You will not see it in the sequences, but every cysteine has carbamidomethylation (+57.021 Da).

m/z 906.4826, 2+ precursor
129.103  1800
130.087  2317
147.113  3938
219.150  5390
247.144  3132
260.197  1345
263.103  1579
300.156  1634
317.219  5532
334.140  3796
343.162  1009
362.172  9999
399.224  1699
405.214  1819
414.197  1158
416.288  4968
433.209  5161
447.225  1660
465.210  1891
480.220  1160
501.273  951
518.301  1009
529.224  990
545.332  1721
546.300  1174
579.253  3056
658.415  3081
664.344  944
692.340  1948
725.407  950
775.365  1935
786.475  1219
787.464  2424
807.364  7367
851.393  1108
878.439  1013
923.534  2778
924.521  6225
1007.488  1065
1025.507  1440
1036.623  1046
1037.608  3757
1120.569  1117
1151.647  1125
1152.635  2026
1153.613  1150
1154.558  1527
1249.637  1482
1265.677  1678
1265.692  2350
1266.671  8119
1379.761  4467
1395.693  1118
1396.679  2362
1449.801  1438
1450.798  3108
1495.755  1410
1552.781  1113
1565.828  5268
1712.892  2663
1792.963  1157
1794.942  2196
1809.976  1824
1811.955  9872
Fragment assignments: b3 362.172 | precursor 1811.955 | y11 1266.671 | y8 924.521 | y3 317.219 | a2 219.150 | y14 1565.828 | b4 433.209 | y4 416.288 | y12 1379.761 | y1 147.113 | internal FDA 334.140 | y9 1037.608 | b2 247.144 | y13 1450.798 | y6 658.415 | y15 1712.892 | y7 787.464 | b12 1396.679 | y1-NH3 130.087 | y10 1152.635 | b7 775.365 | a4 405.214 | y1-H2O 129.103 | y5 545.332 | internal LEVG 399.224 | internal FDAL 447.225 | internal DAL 300.156 | internal FD 263.103 | b10 1154.558 | b11-H2O 1249.637 | b9 1025.507 | b13 1495.755 | y2 260.197 | b5 546.300 | internal NDIH 480.220 | internal DALN 414.197 | b14 1552.781 | b9-H2O 1007.488 | internal LND 343.162 | a5 518.301
Putative peptide: VFDALNDIHQ[Deamidated]LEVGIK, 99%
PTMs: deamidation on Q10
Elemental formula: C82H130N20O26
Monoisotopic mass: 1810.9465 Da
Bonds covered: 15 of 15
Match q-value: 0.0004
Stretches of unproven order: none

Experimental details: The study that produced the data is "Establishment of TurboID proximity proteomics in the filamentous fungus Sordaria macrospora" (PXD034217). The origin of the sample is Sordaria macrospora. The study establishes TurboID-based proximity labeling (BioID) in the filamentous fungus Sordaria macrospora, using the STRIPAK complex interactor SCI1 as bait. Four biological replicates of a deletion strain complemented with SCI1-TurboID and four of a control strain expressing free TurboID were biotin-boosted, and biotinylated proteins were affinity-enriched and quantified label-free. Recorded for this sample: material: mycelium; medium: Sordaria Westergaard's medium with 50 nM biotin and 40 mg/L arginine; time: 4 days growth; treatment: biotin boost 10 µM, 30 min; extract: biotin affinity purification (Strep-Tactin). The peptides come from proteins digested with trypsin. Instrument for these spectra: Q Exactive HF. Fragment peaks have been charge-reduced to 1+ wherever their charge could be determined.